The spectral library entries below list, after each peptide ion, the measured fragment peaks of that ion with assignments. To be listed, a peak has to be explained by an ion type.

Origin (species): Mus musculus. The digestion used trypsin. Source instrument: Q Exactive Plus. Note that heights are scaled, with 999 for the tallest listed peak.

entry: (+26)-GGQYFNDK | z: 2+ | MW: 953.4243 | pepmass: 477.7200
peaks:
84.045;538 b1
84.081;999 imm(K-NH3)
87.056;87 imm(N)
88.040;84 imm(D)
101.071;856 imm(Q)
113.071;953 a2
120.081;485 imm(F)
129.102;966 y1-H2O
130.086;452 y1-NH3
136.076;491 imm(Y)
141.066;879 b2
147.113;810 y1
241.129;176 a3
244.128;66 y2-H2O
262.139;419 y2
269.124;533 b3
359.154;186 y3-NH3
376.182;483 y3
377.143;95 int(FND)
432.190;65 b4
523.252;562 y4
540.207;61 int(YFND)
686.313;586 y5
797.342;216 y6-NH3
//
Confidence: very likely

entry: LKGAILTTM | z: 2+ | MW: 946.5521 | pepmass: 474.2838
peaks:
74.061;495 imm(T)
84.081;281 imm(K-NH3)
86.097;999 imm(L/I)
104.053;284 imm(M)
150.058;799 y1
233.095;78 y2-H2O
242.149;182 int(GAI)
242.186;83 b2
251.105;599 y2
355.233;110 int(GAIL)
370.245;95 b4
455.332;65 a5
483.328;153 b5
568.415;44 a6
596.410;100 b6
679.449;112 b7-H2O
697.459;87 b7
798.500;49 b8
//
Confidence: near certain

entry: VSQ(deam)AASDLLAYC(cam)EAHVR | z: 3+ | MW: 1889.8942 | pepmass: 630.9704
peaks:
136.076;573 imm(Y)
159.113;300 a2
169.097;148 b2-H2O
175.119;348 y1
187.108;265 b2
189.087;110 int(SQ(deam)-CO)
199.071;107 int(SQ(deam)-H2O)
199.180;102 int(LL-CO)
217.081;207 int(SQ(deam))
227.175;51 int(LL)
270.108;49 int(SQ(deam)A-H2O)
274.103;176 int(ASD)
274.187;108 y2
288.119;234 int(SQ(deam)A)
298.137;166 b3-H2O
316.149;188 b3
345.141;88 int(AASD)
359.154;49 int(SQ(deam)AA)
387.188;122 b4
411.244;132 y3
458.224;51 b5
482.285;228 y4
611.329;166 y5
771.356;432 y6
934.417;588 y7
1005.455;999 y8
1118.541;448 y9
1231.625;116 y10
//
Confidence: near certain